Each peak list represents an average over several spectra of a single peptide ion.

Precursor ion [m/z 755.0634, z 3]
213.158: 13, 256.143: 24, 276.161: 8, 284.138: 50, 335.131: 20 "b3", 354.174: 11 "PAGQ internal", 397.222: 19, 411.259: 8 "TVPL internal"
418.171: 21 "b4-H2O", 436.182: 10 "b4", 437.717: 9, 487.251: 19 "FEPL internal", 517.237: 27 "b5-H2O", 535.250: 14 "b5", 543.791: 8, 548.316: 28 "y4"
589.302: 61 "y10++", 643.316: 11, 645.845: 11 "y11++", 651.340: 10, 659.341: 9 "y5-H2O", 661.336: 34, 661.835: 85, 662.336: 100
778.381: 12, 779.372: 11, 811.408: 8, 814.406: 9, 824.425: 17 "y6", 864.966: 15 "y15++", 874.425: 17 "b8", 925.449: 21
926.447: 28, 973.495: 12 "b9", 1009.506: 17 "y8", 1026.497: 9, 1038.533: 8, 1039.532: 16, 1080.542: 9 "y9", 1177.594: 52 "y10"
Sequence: NGYTVPLEVLPAGQFEPLYR - very strong
Modified residues: none; Matched intensity: 44%; Residues whose order the peaks leave open: N1-Y3, P6-E8, G13-Q14, F15-E16, P17-R20

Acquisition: The analysed material came from Zea mays. Fragmentation method: CID.